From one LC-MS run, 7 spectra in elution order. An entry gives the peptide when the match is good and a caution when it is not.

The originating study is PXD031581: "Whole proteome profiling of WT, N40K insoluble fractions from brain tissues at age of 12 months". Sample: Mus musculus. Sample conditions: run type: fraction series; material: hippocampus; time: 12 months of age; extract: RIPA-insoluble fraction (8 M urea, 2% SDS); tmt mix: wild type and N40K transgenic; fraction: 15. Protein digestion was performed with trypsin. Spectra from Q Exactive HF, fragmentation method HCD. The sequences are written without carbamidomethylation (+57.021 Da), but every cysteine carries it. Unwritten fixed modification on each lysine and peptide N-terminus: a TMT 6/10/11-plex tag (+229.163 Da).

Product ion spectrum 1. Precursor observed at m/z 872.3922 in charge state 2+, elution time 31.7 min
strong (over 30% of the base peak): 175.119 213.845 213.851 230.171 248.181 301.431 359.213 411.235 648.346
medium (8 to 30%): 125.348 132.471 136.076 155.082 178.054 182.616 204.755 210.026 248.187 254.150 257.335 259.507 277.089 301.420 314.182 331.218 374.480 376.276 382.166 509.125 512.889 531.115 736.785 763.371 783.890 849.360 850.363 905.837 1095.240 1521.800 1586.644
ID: no reliable match

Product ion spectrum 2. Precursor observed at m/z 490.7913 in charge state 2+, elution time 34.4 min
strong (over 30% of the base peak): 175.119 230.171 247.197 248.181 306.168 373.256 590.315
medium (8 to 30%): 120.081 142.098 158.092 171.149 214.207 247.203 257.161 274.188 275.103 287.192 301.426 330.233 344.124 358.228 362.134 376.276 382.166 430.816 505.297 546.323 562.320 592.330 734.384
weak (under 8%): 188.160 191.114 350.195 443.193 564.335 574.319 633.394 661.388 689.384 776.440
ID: unassigned

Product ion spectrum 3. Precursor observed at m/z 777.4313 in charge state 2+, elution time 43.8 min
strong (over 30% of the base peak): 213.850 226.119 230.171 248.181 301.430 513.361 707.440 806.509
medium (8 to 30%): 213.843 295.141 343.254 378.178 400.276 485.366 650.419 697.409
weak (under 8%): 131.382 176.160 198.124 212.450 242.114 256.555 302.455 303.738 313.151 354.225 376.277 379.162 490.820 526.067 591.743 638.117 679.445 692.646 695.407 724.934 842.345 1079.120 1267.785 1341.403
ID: LGLHGVPQSTAASS (0.70)
Annotation: 343.25 [b1+] | 400.28 [b2+] | 513.36 [b3+] | 650.42 [b4+] | 707.44 [b5+] | 806.51 [b6+] | 485.37 [a3+] | 679.45 [a5+] | 295.14 [int. PQS-H2O] | 313.15 [int. PQS] | 230.17 [intact tag]

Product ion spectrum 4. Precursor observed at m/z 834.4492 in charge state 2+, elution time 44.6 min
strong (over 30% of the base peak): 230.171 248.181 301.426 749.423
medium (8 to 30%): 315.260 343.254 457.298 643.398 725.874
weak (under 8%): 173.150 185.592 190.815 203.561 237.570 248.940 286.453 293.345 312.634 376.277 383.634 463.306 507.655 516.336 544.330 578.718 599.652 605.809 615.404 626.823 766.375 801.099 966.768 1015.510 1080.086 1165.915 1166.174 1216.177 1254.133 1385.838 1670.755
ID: INSVM(ox)CEVNK (0.90)
PTMs: oxidation on M5; Explained intensity: 34%; From protein: BAG family molecular chaperone regulator 5 (Bag5, Q8CI32); Species: Mus musculus; Residues the ladder does not order: M5-N9
Annotation: 376.28 [y1+] | 343.25 [b1+] | 457.30 [b2+] | 544.33 [b3+] | 643.40 [b4+] | 1015.51 [b7-CH4SO+] | 315.26 [a1+] | 516.34 [a3+] | 615.40 [a4+] | 230.17 [intact tag]

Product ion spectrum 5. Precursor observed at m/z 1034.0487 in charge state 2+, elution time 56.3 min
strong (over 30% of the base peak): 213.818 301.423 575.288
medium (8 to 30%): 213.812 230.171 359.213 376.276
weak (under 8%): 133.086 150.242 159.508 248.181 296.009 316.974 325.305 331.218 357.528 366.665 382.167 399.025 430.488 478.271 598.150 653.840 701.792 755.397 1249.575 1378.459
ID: unidentified

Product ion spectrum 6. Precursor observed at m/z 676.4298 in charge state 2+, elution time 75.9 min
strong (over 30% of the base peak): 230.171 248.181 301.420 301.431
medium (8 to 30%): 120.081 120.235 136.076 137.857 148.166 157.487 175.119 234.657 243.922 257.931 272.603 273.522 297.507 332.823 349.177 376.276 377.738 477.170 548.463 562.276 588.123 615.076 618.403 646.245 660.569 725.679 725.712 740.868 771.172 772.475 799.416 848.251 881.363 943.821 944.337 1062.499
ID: no reliable match

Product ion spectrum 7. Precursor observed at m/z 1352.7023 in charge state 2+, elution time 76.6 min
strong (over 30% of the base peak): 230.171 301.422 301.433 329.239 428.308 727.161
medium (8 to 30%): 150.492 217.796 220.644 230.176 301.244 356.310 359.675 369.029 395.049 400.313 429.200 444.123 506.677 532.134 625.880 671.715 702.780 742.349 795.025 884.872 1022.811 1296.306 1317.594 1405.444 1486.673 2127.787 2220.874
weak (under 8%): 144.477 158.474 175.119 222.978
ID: no confident match